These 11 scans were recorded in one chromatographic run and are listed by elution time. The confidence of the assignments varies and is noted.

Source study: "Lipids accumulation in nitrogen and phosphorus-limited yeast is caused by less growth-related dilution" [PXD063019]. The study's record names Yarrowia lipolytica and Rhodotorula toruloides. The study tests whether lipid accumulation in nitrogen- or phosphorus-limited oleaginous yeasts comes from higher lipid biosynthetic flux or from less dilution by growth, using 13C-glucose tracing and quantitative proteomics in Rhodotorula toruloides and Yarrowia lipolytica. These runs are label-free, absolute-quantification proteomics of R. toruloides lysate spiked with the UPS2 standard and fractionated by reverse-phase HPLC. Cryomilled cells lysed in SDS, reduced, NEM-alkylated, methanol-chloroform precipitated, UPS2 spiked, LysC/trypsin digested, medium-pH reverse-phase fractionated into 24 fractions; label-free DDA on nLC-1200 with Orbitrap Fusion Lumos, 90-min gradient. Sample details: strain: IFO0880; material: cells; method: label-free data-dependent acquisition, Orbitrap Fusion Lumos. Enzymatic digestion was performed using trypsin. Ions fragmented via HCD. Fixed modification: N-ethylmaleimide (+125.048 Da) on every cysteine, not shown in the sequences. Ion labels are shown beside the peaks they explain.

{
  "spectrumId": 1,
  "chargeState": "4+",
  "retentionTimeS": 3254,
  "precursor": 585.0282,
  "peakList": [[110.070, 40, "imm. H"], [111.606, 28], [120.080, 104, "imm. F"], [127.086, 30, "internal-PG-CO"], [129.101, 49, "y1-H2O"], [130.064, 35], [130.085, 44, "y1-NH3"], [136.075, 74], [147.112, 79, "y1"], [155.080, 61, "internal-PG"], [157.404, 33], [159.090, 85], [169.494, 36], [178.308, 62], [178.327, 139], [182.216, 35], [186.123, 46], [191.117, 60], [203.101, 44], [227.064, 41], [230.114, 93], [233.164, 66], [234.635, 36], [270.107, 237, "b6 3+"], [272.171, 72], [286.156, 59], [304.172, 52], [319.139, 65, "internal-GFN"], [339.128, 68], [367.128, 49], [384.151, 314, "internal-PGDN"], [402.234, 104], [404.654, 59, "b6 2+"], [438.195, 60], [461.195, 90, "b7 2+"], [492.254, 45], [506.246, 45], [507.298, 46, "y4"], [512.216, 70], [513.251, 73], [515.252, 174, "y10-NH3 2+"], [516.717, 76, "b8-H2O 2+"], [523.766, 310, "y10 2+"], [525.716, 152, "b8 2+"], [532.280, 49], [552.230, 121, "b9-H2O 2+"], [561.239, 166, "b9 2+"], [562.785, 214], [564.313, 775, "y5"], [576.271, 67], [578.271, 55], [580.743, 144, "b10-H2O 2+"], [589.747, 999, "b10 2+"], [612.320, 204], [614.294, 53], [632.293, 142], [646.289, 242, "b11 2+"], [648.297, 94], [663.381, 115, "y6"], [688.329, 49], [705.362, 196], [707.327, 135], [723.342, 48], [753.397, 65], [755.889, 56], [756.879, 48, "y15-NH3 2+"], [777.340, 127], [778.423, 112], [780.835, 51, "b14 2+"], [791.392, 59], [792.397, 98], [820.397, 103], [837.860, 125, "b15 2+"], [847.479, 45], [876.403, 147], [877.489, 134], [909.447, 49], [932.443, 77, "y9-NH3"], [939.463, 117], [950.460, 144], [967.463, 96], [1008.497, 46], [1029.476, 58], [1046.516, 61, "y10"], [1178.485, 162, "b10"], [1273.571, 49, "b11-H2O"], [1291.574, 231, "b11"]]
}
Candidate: EM(ox)HHEQLEAGLPGDNVGFNVK
Certainty: about even
Other candidates: EMH(ox)HEQLEAGLPGDNVGFNVK (less likely); EMHH(ox)EQLEAGLPGDNVGFNVK (less likely)

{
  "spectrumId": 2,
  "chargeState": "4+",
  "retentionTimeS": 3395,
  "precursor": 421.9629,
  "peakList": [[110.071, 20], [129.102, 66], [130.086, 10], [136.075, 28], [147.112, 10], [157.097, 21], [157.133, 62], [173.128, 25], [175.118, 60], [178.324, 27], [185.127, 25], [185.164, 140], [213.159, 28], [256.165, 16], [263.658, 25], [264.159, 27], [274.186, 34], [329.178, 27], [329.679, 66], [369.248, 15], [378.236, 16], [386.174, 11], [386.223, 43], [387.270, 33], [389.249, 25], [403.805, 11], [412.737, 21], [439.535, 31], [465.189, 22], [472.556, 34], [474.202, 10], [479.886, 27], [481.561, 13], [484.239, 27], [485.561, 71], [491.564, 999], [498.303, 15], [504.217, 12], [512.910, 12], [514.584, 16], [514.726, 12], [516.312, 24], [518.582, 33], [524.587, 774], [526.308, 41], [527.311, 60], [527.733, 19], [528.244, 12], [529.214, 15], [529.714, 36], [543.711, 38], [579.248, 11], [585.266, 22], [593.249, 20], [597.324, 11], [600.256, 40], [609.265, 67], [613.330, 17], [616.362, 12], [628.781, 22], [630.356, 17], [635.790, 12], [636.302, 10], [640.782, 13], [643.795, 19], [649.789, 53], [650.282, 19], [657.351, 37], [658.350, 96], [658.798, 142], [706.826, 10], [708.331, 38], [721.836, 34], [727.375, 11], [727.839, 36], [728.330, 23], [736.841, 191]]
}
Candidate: none found

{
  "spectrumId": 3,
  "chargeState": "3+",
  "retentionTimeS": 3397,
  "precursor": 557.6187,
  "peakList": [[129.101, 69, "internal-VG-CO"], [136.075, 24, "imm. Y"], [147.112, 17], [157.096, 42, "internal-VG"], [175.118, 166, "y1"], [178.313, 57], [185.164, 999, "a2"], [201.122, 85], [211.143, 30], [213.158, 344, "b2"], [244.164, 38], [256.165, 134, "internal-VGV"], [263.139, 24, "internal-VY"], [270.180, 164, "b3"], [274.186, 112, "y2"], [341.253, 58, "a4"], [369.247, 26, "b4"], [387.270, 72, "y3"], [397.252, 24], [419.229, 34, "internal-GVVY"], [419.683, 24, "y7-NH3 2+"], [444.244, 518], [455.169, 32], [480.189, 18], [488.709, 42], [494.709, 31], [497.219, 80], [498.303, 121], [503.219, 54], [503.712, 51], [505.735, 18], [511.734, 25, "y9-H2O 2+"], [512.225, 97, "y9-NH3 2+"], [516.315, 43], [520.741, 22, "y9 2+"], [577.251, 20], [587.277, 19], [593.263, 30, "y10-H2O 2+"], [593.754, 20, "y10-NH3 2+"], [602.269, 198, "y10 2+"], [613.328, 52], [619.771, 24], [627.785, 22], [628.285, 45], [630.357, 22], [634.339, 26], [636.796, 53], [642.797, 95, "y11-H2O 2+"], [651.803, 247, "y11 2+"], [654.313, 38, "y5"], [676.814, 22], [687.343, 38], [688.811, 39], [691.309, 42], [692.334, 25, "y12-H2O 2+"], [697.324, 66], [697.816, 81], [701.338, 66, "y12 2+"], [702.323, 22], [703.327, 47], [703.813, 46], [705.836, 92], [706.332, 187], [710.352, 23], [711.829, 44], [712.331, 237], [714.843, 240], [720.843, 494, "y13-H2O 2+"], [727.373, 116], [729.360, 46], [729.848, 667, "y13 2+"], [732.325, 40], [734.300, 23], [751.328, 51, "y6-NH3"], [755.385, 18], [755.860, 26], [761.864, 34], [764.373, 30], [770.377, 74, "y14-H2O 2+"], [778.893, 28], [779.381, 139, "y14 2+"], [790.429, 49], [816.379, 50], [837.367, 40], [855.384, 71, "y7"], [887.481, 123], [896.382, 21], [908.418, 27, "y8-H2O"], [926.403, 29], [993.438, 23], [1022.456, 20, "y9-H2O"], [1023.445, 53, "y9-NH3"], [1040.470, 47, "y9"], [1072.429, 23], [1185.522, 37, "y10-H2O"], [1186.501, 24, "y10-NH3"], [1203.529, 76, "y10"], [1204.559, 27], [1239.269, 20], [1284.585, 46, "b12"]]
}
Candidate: IVGVVYNASNNELVR, carrying an aluminium ion in place of three protons (+23.958 Da) at an undetermined site
Certainty: highly likely

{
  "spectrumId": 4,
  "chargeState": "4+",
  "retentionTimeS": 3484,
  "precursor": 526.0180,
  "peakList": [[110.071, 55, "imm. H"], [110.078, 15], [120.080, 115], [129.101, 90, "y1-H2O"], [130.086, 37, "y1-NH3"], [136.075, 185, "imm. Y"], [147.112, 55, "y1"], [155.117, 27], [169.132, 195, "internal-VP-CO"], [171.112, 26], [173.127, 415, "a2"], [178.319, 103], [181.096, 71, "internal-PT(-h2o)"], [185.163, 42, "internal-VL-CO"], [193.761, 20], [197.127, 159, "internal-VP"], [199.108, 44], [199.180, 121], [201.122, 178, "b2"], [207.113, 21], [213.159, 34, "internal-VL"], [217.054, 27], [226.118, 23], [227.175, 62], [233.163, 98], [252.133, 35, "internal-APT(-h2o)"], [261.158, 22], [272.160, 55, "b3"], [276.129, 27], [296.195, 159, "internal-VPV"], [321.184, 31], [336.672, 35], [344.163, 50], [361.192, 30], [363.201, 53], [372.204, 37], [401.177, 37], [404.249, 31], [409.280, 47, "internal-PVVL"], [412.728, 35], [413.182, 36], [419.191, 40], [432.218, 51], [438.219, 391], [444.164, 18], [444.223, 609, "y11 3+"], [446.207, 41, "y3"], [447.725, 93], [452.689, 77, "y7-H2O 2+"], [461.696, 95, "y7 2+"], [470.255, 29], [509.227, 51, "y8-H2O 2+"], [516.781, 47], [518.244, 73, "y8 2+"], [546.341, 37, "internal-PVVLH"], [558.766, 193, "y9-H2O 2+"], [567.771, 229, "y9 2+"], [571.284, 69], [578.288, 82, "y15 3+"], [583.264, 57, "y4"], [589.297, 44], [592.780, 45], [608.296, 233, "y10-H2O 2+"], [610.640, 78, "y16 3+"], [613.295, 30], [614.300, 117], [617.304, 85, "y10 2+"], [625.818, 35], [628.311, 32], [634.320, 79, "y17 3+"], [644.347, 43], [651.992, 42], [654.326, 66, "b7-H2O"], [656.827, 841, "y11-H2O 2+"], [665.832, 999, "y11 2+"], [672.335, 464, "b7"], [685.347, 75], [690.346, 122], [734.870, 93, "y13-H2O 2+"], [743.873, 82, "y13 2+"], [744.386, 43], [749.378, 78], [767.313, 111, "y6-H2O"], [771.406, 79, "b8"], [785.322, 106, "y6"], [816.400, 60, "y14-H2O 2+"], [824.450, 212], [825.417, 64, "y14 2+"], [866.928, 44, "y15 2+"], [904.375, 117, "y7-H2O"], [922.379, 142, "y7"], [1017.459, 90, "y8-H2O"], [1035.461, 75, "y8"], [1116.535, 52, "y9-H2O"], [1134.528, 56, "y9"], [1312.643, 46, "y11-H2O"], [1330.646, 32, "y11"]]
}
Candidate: SIAPT(-h2o)YGVPVVLHSDHCAK
Certainty: about even

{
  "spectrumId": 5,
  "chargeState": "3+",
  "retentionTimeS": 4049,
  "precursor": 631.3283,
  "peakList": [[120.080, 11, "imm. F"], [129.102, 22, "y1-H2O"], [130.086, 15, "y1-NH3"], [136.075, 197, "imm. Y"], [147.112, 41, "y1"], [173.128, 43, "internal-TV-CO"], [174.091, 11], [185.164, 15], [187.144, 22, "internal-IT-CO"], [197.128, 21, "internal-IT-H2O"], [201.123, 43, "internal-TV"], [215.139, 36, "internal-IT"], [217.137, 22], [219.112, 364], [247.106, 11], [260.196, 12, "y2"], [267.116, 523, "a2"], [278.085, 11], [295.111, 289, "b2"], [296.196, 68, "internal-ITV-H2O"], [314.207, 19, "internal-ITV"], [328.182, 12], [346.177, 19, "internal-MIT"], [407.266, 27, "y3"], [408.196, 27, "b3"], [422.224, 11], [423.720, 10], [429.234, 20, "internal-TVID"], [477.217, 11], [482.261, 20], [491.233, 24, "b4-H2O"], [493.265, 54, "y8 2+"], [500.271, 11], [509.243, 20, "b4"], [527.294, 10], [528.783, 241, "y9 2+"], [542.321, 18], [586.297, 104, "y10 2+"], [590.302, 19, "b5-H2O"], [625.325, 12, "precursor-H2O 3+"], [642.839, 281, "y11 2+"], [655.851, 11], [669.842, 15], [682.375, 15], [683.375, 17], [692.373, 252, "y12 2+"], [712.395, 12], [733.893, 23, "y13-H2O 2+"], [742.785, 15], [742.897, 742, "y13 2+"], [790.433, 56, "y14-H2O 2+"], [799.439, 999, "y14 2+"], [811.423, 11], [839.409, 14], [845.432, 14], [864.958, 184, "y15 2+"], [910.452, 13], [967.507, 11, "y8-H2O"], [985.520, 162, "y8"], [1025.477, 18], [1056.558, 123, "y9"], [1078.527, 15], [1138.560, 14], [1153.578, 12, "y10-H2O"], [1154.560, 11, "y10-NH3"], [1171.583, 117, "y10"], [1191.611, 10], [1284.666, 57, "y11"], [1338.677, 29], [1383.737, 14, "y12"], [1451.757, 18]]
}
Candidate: YMITVIDAP(ox)GHRDFIK
Certainty: about even
Other candidates: YMITVIDAPGH(ox)RDFIK (less likely)

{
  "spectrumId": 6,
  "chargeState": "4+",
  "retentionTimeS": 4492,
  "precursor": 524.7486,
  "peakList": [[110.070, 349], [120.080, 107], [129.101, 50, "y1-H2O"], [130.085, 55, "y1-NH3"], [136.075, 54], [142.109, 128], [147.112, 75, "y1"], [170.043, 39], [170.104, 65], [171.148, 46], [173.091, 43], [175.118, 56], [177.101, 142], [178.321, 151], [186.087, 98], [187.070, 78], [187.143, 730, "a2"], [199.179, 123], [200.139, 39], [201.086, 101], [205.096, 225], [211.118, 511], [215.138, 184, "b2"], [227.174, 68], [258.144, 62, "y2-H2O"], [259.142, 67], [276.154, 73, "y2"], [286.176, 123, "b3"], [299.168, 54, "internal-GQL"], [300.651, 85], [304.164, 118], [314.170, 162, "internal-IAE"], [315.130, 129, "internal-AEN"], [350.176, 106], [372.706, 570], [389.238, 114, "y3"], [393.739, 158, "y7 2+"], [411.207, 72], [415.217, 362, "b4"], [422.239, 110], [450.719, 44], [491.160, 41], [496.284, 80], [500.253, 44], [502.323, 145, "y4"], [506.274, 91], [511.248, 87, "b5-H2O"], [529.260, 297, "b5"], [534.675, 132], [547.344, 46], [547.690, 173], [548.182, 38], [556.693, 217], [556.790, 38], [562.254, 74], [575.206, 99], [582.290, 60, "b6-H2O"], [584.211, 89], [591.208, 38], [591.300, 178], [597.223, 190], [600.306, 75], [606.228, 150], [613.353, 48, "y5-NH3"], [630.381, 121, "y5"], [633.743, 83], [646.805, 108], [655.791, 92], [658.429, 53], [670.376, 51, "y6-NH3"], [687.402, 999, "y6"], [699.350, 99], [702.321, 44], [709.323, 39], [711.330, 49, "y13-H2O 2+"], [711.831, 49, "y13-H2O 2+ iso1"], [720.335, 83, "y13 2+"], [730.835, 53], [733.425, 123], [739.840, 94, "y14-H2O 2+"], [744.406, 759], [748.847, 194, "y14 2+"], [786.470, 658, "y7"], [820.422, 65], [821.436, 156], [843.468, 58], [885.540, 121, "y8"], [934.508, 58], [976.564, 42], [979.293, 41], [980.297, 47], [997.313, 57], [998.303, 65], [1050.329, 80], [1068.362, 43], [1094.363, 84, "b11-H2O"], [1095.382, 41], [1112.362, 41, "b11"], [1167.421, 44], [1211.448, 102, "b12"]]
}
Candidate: TIAENAGEEGSVVVGQLLEK with an iron(III) ion in place of three protons (+52.911 Da) (unlocalised)
Certainty: highly likely

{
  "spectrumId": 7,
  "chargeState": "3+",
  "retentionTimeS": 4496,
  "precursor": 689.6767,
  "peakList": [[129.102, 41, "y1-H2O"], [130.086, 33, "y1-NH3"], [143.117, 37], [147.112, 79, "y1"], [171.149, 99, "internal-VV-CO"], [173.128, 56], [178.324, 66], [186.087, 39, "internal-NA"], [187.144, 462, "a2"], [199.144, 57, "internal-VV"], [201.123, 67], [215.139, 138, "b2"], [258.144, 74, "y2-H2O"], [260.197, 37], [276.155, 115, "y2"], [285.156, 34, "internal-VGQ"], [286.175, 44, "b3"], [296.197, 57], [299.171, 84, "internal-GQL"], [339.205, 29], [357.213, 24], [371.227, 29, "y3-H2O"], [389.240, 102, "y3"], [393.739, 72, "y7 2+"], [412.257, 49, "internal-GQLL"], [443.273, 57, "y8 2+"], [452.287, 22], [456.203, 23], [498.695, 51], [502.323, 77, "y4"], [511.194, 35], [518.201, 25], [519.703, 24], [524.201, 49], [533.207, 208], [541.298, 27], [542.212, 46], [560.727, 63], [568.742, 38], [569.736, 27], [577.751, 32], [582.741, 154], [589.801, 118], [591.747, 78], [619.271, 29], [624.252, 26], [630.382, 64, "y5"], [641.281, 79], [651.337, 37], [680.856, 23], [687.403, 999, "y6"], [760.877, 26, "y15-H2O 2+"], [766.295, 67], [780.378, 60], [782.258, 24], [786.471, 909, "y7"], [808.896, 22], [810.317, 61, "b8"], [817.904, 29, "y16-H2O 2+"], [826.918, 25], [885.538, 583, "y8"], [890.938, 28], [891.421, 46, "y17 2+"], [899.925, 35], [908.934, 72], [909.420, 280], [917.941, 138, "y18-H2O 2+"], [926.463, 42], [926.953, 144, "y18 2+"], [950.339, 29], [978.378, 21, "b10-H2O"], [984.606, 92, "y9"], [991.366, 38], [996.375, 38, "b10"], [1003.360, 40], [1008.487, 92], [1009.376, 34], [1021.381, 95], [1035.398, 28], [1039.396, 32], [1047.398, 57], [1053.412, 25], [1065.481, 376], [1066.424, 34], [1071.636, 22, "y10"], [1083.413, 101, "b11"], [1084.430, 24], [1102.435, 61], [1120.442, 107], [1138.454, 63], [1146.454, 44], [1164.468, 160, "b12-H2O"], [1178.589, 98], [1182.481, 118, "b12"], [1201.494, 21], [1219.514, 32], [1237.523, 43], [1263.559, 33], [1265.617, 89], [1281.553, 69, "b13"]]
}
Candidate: TIAENAGEEGSVVVGQLLEK, carrying an aluminium ion in place of three protons (+23.958 Da) at an undetermined site
Certainty: highly likely

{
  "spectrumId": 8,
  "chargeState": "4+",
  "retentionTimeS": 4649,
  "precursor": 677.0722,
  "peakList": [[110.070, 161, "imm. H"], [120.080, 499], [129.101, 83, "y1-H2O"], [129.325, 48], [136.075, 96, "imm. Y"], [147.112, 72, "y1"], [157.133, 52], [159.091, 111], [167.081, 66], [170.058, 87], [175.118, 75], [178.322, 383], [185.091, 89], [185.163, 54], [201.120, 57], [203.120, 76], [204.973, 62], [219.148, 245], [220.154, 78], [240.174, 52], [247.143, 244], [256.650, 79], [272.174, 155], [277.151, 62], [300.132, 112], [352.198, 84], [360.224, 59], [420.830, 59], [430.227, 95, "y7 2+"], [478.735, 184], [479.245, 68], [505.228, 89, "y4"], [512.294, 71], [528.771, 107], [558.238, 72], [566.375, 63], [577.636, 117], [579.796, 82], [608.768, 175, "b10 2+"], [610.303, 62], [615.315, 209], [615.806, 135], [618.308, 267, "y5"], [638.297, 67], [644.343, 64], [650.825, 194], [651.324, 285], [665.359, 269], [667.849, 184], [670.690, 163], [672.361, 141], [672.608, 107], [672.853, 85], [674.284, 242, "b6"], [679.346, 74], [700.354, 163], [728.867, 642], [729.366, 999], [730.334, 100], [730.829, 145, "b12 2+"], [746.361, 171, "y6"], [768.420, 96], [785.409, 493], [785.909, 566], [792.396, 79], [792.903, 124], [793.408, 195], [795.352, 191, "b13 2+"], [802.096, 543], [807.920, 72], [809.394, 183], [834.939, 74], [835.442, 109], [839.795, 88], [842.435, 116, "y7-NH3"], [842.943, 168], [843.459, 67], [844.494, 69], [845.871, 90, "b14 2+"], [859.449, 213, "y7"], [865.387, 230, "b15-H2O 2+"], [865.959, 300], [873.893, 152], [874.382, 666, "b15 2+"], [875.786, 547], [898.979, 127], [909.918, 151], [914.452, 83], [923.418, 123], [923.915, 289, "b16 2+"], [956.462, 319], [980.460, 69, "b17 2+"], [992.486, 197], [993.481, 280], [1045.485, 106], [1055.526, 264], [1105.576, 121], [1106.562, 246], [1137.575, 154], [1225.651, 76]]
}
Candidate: TREGN(deam)DLYHEMIETGVIQLENDK
Certainty: more likely than not

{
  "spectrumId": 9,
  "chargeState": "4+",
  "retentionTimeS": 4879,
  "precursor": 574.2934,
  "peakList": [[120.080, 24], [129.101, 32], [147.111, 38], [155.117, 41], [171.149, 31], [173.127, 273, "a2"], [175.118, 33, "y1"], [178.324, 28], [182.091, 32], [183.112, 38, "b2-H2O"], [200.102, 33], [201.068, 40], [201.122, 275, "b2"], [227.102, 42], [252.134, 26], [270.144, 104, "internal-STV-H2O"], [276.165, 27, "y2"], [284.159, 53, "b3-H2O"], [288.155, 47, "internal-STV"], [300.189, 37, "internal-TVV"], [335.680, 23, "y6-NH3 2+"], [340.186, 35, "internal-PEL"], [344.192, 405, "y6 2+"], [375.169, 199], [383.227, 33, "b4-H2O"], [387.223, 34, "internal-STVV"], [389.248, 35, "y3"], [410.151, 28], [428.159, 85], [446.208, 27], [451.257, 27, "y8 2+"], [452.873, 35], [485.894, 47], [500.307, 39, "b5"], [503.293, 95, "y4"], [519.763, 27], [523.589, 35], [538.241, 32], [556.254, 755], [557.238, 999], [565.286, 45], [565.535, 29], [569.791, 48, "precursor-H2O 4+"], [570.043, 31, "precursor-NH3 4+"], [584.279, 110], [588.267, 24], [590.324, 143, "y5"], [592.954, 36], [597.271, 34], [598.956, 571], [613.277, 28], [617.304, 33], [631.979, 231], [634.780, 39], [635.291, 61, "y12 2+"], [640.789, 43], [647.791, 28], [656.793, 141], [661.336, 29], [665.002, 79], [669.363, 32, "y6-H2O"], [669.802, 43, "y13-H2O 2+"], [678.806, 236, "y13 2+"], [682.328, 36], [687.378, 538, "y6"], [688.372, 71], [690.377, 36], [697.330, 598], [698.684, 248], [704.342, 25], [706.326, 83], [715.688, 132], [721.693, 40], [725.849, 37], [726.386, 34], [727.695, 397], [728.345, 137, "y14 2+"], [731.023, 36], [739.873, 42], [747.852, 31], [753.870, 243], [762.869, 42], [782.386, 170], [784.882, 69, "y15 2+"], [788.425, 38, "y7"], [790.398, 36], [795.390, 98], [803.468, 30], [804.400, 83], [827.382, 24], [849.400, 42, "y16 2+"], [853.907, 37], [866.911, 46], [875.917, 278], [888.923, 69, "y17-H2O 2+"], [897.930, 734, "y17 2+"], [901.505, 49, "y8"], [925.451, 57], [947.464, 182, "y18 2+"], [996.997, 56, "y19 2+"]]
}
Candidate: LSTVVPELVSGSADLTPSNLTR plus a calcium ion in place of two protons (+37.947 Da), site not determined
Certainty: highly likely

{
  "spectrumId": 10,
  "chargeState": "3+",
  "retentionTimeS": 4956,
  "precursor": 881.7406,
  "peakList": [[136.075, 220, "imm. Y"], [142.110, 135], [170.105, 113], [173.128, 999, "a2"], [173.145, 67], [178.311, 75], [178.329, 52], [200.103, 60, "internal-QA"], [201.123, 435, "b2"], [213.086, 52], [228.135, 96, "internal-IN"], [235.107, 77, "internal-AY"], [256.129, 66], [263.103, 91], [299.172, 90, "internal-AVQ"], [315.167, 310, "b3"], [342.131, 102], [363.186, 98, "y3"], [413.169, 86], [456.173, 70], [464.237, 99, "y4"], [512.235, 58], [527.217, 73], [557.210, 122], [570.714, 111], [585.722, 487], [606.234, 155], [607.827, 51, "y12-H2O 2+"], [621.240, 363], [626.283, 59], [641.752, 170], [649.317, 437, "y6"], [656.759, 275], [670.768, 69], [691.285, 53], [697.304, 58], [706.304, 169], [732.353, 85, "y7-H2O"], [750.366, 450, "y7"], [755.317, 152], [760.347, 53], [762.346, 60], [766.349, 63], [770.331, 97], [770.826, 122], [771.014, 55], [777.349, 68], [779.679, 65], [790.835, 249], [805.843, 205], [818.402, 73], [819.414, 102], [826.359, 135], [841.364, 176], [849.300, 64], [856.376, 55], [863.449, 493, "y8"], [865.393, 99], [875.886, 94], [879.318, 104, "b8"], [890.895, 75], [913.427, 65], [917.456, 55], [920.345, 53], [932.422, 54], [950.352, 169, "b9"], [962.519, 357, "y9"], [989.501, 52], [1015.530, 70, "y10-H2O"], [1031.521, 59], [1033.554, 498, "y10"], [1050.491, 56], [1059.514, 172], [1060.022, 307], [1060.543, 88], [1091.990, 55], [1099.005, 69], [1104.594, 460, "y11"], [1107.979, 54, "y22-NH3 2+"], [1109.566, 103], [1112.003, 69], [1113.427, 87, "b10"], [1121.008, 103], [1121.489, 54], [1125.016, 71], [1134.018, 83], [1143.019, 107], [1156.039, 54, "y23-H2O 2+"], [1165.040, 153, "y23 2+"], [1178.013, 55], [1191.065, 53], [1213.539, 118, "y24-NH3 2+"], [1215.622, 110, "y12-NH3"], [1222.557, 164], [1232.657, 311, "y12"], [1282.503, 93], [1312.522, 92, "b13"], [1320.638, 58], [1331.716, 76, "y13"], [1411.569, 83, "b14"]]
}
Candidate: SINPDEAVAYGAAVQAAVLTGQTSEK with an iron(III) ion in place of three protons (+52.911 Da); the site is not settled
Certainty: highly likely

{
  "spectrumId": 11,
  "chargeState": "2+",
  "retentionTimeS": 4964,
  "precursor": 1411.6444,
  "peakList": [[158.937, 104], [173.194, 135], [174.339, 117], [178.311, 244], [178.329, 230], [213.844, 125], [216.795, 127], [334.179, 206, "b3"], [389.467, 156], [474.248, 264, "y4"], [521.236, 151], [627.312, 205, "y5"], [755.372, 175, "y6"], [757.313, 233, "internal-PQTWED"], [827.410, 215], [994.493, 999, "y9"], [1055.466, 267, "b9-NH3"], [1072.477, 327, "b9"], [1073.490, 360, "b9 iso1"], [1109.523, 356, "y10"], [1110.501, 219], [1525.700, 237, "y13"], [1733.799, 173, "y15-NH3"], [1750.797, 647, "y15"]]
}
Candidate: GYIWNYGAFPQTWEDPAAQH(ox)PETK
Certainty: about even